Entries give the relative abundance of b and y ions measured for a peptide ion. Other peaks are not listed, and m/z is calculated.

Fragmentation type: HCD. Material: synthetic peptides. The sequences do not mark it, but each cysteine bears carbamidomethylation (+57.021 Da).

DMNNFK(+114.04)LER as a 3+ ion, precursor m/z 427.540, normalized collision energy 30
175.119	32 (y1)
247.075	8 (b2)
304.162	33 (y2)
330.195	6 (y4++)
361.118	4 (b3)
403.730	12 (y5++)
417.246	100 (y3)
460.751	10 (y6++)
475.161	7 (b4)
517.773	6 (y7++)
622.229	8 (b5)
659.383	28 (y4)
806.452	22 (y5)
920.495	5 (y6)

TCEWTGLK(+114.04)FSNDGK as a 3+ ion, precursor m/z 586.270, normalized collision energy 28
147.113	10 (y1)
204.134	21 (y2)
262.086	35 (b2)
319.161	5 (y3)
334.156	2 (y6++)
391.128	16 (b3)
433.204	10 (y4)
455.225	31 (y7++)
511.767	11 (y8++)
520.236	39 (y5)
540.278	10 (y9++)
577.208	9 (b4)
590.801	17 (y10++)
667.305	100 (y6)
678.255	6 (b5)
683.841	18 (y11++)
735.277	11 (b6)
748.362	38 (y12++)
828.378	17 (y13++)
848.361	9 (b7)
909.442	34 (y7)
1022.527	6 (y8)
1079.548	18 (y9)
1090.499	4 (b8)
1180.596	12 (y10)

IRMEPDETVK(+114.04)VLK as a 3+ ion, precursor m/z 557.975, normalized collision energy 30
147.113	56 (y1)
201.120	15 (b3++)
260.197	32 (y2)
270.192	11 (b2)
314.168	12 (b5++)
350.739	10 (y5++)
359.265	28 (y3)
371.681	13 (b6++)
401.263	4 (y6++)
436.203	21 (b7++)
486.726	19 (b8++)
530.276	100 (b4)
571.824	14 (y9++)
601.403	99 (y4)
627.328	6 (b5)
700.472	64 (y5)
706.864	5 (b11++)
742.355	89 (b6)
763.406	5 (b12++)
779.917	10 (y12++)
801.519	58 (y6)
871.398	63 (b7)
930.562	18 (y7)
972.445	33 (b8)
1045.589	6 (y8)
1071.514	17 (b9)

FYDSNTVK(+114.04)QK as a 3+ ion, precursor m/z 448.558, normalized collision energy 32
147.113	19 (y1)
275.171	13 (y2)
311.139	9 (b2)
426.166	13 (b3)
513.198	9 (b4)
517.309	100 (y3)
616.378	26 (y4)
627.241	4 (b5)
717.425	11 (y5)
728.289	3 (b6)
831.468	5 (y6)
918.500	6 (y7)
1033.527	3 (y8)

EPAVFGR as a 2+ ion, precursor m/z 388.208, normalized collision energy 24
175.119	4 (y1)
232.140	27 (y2)
239.642	2 (y4++)
323.687	8 (y6++)
379.209	100 (y3)
478.277	17 (y4)
549.314	41 (y5)

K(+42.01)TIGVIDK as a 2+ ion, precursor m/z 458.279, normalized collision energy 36
147.113	81 (y1)
262.140	100 (y2)
272.160	68 (b2)
375.224	72 (y3)
385.245	5 (b3)
442.266	6 (b4)
474.292	7 (y4)
531.314	66 (y5)
644.398	64 (y6)
745.445	44 (y7)

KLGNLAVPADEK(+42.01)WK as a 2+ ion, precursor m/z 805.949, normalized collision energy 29
147.113	6 (y1)
242.186	4 (b2)
299.208	3 (b3)
333.192	17 (y2)
413.251	3 (b4)
458.232	1 (y7++)
503.298	9 (y3)
526.335	9 (b5)
597.372	11 (b6)
632.340	15 (y4)
696.440	47 (b7)
747.367	4 (y5)
793.493	1 (b8)
818.404	3 (y6)
864.530	1 (b9)
915.457	100 (y7)
979.557	7 (b10)
1014.525	20 (y8)
1085.563	25 (y9)
1108.600	4 (b11)
1198.647	7 (y10)
1278.705	8 (b12)
1312.690	3 (y11)
1369.711	11 (y12)
1464.785	2 (b13)
1482.795	5 (y13)

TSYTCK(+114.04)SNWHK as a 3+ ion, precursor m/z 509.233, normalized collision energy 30
147.113	19 (y1)
189.087	40 (b2)
284.172	18 (y2)
352.150	4 (b3)
453.198	3 (b4)
457.236	5 (y6++)
470.251	8 (y3)
537.251	40 (y7++)
584.294	9 (y4)
587.775	94 (y8++)
669.306	100 (y9++)
671.326	34 (y5)
712.822	56 (y10++)
913.464	19 (y6)
1056.442	3 (b8)
1073.495	19 (y7)
1174.542	7 (y8)

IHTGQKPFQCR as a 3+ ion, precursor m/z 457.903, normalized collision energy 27
175.119	3 (y1)
251.150	46 (b2)
335.150	3 (y2)
352.198	5 (b3)
354.168	27 (y5++)
418.216	8 (y6++)
463.208	9 (y3)
482.245	2 (y7++)
510.756	14 (y8++)
537.278	3 (b5)
561.280	100 (y9++)
610.277	10 (y4)
629.809	12 (y10++)
665.373	2 (b6)
707.329	57 (y5)
835.424	4 (y6)

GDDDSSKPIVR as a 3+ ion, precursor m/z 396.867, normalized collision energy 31
173.056	15 (b2)
175.119	23 (y1)
242.666	10 (y4++)
274.187	10 (y2)
288.083	2 (b3)
306.713	4 (y5++)
350.229	4 (y6++)
387.271	9 (y3)
393.745	13 (y7++)
451.259	10 (y8++)
484.324	100 (y4)
508.772	13 (y9++)
612.419	10 (y5)
699.451	10 (y6)
786.483	6 (y7)

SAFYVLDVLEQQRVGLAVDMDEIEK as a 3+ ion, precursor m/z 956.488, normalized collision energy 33
147.113	24 (y1)
159.076	19 (b2)
276.155	31 (y2)
306.145	100 (b3)
389.239	22 (y3)
469.208	34 (b4)
518.282	26 (y4)
568.277	16 (b5)
633.309	13 (y5)
764.349	25 (y6)
796.388	5 (b7)
865.941	9 (y15++)
879.376	17 (y7)
930.462	7 (y16++)
978.445	11 (y8)
987.004	11 (y17++)
1036.538	11 (y18++)
1049.482	9 (y9)
1094.052	13 (y19++)
1118.078	5 (b20++)
1150.594	22 (y20++)
1200.128	8 (y21++)

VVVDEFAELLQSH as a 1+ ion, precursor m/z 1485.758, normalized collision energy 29
156.077	14 (y1)
199.144	5 (b2)
243.109	21 (y2)
371.167	18 (y3)
413.239	6 (b4)
484.251	48 (y4)
542.282	14 (b5)
597.336	49 (y5)
689.350	31 (b6)
726.378	34 (y6)
760.388	33 (b7)
797.415	26 (y7)
889.430	97 (b8)
944.484	17 (y8)
1002.514	100 (b9)
1073.526	17 (y9)
1115.598	38 (b10)
1188.553	9 (y10)
1243.657	10 (b11)
1287.622	8 (y11)
1330.689	13 (b12)

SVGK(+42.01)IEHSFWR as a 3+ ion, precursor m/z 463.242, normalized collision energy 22
187.108	9 (b2)
487.746	3 (y7++)
572.799	2 (y8++)
595.299	1 (y4)
601.309	100 (y9++)
650.844	2 (y10++)
732.358	1 (y5)
861.400	1 (y6)

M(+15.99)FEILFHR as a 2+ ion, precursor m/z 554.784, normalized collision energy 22
175.119	27 (y1)
286.669	1 (y4++)
295.111	80 (b2)
312.178	36 (y2)
343.211	2 (y5++)
407.732	6 (y6++)
424.154	66 (b3)
459.246	71 (y3)
481.266	5 (y7++)
537.238	39 (b4)
572.330	96 (y4)
650.322	18 (b5)
685.414	81 (y5)
797.390	9 (b6)
814.457	100 (y6)
934.449	12 (b7)
961.525	19 (y7)